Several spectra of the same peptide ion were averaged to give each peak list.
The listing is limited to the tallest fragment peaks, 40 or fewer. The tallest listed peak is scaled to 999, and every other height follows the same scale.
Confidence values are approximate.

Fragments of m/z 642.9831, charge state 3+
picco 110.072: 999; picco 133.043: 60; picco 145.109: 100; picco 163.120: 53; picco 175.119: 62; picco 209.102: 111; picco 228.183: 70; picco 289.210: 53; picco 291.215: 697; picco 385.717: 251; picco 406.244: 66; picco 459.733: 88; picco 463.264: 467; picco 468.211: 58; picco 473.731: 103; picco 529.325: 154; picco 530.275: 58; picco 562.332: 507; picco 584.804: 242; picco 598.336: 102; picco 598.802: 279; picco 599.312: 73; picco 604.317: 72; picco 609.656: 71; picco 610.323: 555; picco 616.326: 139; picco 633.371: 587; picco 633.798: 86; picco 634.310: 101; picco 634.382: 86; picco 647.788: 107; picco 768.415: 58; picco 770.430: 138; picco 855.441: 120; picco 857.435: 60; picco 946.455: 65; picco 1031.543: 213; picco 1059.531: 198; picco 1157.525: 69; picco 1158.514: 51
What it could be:
  [iTRAQ4plex]-RLDS[Phospho]STC[Carbamidomethyl]LHAVGDK[iTRAQ4plex]	medium
  [iTRAQ4plex]-RLDSS[Phospho]TC[Carbamidomethyl]LHAVGDK[iTRAQ4plex]	very low
  [iTRAQ4plex]-RLDSST[Phospho]C[Carbamidomethyl]LHAVGDK[iTRAQ4plex]	very low
These differ only in where the modification sits.
Fragment matches for the first candidate: immonium H at 110.07, immonium C(cam) at 133.04, tag ion at 145.11, internal HA at 209.10, y1 at 291.22, y6 2+ at 385.72, y2 at 406.24, y3 at 463.26, b7-H3PO4 2+ at 473.73, b3 at 529.33, b8-H3PO4 2+ at 530.28, y4 at 562.33, b4-H3PO4 at 598.34, b9-H3PO4 2+ at 598.80, b9-H3PO4 2+ isotope at 599.31, precursor-H3PO4 3+ at 610.32, y10 2+ at 616.33, y5 at 633.37, b10-H3PO4 2+ at 634.31, y5 isotope at 634.38, b9 2+ at 647.79, y6 at 770.43, b7-H3PO4 at 946.46, b8-H3PO4 at 1059.53, b8 at 1157.53, b8 isotope at 1158.51

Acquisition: Sampled organism(s): Mus musculus. Peptide fragmentation: HCD.